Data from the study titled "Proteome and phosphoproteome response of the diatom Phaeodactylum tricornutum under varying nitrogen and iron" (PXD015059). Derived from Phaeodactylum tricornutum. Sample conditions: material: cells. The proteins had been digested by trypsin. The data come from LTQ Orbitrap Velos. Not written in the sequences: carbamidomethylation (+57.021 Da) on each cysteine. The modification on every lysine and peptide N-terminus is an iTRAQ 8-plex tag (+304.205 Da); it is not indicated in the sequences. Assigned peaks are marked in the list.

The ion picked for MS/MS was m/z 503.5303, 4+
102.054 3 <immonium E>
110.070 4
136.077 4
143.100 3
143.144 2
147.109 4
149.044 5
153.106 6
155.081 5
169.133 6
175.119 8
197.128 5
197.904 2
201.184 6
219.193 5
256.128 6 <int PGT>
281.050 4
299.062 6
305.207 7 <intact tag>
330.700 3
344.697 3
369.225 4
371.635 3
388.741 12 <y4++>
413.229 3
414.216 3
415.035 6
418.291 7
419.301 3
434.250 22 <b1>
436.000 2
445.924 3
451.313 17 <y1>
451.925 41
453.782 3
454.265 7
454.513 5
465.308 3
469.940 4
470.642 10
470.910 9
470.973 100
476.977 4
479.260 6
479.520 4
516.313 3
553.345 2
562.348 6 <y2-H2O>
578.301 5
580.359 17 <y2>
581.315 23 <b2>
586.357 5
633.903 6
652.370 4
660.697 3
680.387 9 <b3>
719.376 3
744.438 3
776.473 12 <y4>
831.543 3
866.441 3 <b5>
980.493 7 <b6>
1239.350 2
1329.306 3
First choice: EFVADNPGTPVEK - 0.99
Modifications: only the fixed ones
Theoretical neutral mass: 2010.0883 Da
Precursor mass error: +1.9 ppm
Intensity explained: 29%
Cleavages seen: 8 of 12
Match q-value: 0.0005
Stretches of unproven order: A4-D5, P7-T9, P10-V11